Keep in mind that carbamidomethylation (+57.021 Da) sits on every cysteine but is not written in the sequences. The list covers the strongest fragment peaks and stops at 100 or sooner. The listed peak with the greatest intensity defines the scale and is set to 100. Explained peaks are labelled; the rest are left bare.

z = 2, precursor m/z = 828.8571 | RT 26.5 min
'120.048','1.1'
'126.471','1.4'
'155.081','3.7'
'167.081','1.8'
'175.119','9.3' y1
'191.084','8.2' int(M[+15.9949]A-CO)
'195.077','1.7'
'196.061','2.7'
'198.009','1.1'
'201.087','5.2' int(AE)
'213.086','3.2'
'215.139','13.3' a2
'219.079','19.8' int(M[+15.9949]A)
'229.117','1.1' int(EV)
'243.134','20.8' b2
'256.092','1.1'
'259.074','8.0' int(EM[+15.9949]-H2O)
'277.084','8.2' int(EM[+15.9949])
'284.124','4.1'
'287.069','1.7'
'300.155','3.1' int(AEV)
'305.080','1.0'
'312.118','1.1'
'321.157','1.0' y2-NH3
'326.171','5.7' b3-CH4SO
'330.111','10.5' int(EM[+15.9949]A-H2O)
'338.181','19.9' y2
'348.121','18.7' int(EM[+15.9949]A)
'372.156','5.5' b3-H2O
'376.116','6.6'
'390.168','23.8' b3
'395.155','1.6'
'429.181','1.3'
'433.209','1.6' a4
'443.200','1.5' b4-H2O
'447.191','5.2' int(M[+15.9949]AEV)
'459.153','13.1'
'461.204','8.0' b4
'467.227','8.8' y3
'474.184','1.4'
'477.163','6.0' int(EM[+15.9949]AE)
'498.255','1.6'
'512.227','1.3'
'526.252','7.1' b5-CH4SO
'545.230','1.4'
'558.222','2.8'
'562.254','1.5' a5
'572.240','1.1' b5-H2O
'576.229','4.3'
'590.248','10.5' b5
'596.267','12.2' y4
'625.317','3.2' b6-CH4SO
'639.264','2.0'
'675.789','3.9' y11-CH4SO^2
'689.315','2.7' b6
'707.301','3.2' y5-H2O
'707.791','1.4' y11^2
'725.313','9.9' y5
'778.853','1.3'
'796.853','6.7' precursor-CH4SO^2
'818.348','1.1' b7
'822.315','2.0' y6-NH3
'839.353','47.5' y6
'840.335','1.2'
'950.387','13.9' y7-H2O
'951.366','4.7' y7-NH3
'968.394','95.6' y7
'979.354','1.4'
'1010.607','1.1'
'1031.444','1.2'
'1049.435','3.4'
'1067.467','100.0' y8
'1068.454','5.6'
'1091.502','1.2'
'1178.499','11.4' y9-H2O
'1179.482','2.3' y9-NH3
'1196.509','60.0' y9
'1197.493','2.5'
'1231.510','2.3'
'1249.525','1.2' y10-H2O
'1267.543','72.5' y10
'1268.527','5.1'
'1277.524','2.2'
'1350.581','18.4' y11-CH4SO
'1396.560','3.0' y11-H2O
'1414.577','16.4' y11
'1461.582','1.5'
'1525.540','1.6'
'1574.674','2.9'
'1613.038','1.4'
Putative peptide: IEM[+15.9949]AEVENEEEYR
Probability: 99%
PTMs: oxidation on M3 | Formula: C68H105N17O29S | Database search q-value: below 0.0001 | Source protein: G domain-containing protein (SMACR_06945, A0A8S8ZGE2) | Position in protein: 343-355 | Neutral mass: 1655.700 Da

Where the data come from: In terms of species, the sample is from Sordaria macrospora. Recorded for this sample: strain: R19027 (wild type); genotype: wild type; genome: PRJNA391581; material: mycelium; time: 7 days; medium: BMM liquid medium; method: trypsin digestion, pH 8. Protein cleavage by trypsin.